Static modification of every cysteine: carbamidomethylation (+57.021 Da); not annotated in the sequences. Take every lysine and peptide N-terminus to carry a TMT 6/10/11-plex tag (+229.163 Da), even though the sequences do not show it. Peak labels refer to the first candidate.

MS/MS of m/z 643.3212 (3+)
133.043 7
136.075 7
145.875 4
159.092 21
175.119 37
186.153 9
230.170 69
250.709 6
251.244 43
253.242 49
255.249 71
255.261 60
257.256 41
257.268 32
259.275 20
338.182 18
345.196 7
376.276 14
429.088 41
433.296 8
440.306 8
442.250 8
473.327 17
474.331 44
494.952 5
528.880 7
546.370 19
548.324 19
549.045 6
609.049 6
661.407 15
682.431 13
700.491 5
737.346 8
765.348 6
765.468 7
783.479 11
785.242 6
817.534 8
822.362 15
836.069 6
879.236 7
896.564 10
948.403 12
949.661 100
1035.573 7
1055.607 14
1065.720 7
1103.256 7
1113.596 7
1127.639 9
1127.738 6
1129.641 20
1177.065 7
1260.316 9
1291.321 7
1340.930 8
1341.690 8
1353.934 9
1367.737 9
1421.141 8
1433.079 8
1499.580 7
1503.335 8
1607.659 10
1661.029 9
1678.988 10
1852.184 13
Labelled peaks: 376.276 (y1 +K), 433.296 (y2 +G), 548.324 (y3 +D), 661.407 (y4 +L), 345.196 (b1 +D), 442.250 (b2 +P), 765.348 (b4 +YC), 822.362 (b5 +G), 737.346 (a4), 133.043 (C(cam) immonium), 136.075 (Y immonium), 159.092 (W immonium), 230.170 (cleaved tag)
Peptide: DPYCGWCVLDGK, strong
Monoisotopic mass: 1926.9374 Da
Explained intensity: 18%
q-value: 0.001
Order not shown by the fragments: Y3-C4, W6-V8

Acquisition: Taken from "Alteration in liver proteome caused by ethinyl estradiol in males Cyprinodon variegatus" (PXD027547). Sample organism: Cyprinodon variegatus. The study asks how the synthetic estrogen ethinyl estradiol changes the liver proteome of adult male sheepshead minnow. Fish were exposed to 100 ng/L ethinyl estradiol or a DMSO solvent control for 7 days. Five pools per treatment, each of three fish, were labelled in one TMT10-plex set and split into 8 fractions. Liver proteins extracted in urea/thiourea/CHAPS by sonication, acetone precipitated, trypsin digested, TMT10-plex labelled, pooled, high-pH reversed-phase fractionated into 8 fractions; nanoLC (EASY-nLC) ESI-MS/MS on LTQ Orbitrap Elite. The sample: run type: fraction series; material: liver; sex: male; TMT mix: 5 ethinyl estradiol 100 ng/L pools and 5 solvent control (DMSO) pools; time: 7 days exposure. The protein sample was treated with trypsin for digestion. Instrument of acquisition: LTQ Orbitrap Elite.